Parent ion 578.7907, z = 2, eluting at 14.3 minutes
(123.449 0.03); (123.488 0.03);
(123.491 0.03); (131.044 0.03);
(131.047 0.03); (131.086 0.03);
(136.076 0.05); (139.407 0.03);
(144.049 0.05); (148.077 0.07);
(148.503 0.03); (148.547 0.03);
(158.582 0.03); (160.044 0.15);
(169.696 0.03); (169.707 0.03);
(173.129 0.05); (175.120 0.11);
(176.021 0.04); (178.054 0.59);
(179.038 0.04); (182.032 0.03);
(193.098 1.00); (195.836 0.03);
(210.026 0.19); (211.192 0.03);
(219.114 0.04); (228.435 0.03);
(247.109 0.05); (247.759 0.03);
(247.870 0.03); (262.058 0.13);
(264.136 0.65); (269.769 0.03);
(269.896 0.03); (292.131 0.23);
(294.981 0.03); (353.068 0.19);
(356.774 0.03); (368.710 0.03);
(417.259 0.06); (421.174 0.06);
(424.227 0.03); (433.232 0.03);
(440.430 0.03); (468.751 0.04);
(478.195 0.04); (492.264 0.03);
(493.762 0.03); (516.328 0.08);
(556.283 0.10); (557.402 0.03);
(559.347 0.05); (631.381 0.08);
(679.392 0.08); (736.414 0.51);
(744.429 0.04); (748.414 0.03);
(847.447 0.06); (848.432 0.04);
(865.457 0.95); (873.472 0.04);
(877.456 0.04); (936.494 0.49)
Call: (cam)-YAEGYVNKR (80%)
Precursor neutral mass: 1155.567 Da
Fragment matches: 136.076 immonium Y; 175.120 y1; 193.098 a1; 264.136 a2; 292.131 b2; 368.710 y6++; 417.259 y3; 421.174 b3; 424.227 y7-H2O++; 433.232 y7++; 468.751 y8++; 478.195 b4; 516.328 y4; 679.392 y5; 736.414 y6; 847.447 y7-H2O; 848.432 y7-NH3; 865.457 y7; 936.494 y8

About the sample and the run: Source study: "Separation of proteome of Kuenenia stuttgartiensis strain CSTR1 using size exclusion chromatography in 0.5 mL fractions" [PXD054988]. Sample origin: Candidatus Kuenenia stuttgartensis. Cell extract of the anammox bacterium Kuenenia stuttgartiensis strain CSTR1 was separated by size exclusion chromatography into 0.5 mL fractions. Each fraction and the crude extract were analysed by shotgun proteomics to map protein elution profiles. Sample conditions: run type: fraction series; strain: CSTR1; material: cell extract; extract: size exclusion fraction F18 (0.5 mL); fraction: F18. The digest was prepared with trypsin. Run on Orbitrap Fusion, fragmented with HCD.